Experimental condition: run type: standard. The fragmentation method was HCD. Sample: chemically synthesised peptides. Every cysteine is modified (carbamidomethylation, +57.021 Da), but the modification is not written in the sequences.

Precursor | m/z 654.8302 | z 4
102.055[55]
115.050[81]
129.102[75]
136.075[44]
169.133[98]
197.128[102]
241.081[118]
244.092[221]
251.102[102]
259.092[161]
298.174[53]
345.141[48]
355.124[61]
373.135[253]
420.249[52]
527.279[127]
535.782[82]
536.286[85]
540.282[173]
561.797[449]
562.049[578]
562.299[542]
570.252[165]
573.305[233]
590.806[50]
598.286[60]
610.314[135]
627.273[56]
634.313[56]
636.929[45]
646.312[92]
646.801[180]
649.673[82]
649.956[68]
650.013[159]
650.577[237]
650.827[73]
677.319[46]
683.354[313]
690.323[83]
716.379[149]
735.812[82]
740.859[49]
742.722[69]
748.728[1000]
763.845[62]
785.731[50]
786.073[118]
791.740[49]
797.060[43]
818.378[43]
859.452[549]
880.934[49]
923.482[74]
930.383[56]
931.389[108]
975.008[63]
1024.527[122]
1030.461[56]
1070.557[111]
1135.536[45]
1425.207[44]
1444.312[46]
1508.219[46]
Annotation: 677.319 y(6)+, 1070.557 y(10)+, 535.782 y(10)++, 859.452 y(17)++, 573.305 y(17)+++, 923.482 y(18)++ +Q, 649.673 y(19)+++ +T, 1024.527 y(20)++ +T, 683.354 y(20)+++, 716.379 y(21)+++ +V, 748.728 y(22)+++ +P, 791.740 y(23)+++ +E, 115.050 b(2)+ +GG, 244.092 b(3)+ +E, 373.135 b(4)+ +E, 355.124 b(4)-H2O+, 345.141 a(4)+, 650.577 prec-NH3++++, 169.133 int. PV-CO, 197.128 int. PV, 241.081 int. EE-H2O, 259.092 int. EE, 298.174 int. PVT, 527.279 int. PVTTQ, 102.055 immonium E, 536.286 y(10)++ iso1, 650.013 y(19)+++ iso1, 650.827 prec-NH3++++ iso1
Plausible peptides:
1. GGEEPVTTQPSVGHAVPAPKSQTEGR: good
Elemental formula: C110H178N34O40
Calculated mass: 2615.2940 Da
Error: -0.9 ppm
Explained intensity: 54%
Cleavages seen: 10 of 25
Precursor neutral mass: 2615.292 Da
Stretches of unproven order: P10-V16, P17-K20, S21-R26